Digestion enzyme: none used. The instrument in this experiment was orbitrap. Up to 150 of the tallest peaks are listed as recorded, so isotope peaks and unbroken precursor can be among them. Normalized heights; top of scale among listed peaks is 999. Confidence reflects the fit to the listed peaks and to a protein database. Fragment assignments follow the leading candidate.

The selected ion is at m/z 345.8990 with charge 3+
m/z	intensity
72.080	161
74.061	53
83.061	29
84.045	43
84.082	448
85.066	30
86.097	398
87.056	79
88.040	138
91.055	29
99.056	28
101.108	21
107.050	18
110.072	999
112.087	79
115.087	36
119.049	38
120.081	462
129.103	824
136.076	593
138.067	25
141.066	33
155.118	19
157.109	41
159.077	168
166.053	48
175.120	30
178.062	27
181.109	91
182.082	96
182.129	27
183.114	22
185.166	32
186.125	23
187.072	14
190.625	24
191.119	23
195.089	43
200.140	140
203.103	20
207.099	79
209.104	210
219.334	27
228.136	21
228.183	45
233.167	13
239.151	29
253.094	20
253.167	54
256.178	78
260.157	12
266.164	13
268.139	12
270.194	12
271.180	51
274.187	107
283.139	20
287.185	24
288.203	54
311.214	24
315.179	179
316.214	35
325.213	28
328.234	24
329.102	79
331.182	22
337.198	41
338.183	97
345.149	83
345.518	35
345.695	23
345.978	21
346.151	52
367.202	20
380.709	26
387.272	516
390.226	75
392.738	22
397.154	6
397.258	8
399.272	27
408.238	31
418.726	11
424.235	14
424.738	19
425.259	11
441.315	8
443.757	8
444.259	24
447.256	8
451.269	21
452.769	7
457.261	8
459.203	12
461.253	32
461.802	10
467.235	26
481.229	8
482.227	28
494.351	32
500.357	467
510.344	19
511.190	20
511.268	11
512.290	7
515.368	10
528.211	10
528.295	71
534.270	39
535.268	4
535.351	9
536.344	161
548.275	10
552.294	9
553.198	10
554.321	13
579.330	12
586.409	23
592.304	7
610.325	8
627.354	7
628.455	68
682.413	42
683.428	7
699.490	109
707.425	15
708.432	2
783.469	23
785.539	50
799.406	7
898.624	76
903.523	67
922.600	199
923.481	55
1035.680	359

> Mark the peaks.
y2: 288.203
y3: 387.272
y4: 500.357
y5: 628.455
y6: 699.490
y8: 898.624
b2: 209.104
b3: 337.198
b4: 408.238
b6²⁺: 325.213
y2-H2O: 270.194
y2-NH3: 271.180
b4-H2O: 390.226
b5-NH3²⁺: 260.157
a2: 181.109
parent: 1035.680
int. KAK: 328.234
int. AKAK: 399.272
imm(V): 72.080
imm(K-NH3): 84.082
imm(L/I): 86.097
imm(K): 101.108
imm(H): 110.072
imm(R-NH3): 112.087

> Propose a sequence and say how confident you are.
  HAKAKLVRL [almost certain]

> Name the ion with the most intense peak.
m/z 110.072: imm(H), the immonium ion of histidine.

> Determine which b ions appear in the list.
b2, b3, b4 and b6.

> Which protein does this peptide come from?
Centrosomal protein of 162 kDa (CEP162, Q5TB80), residues 1082 to 1090.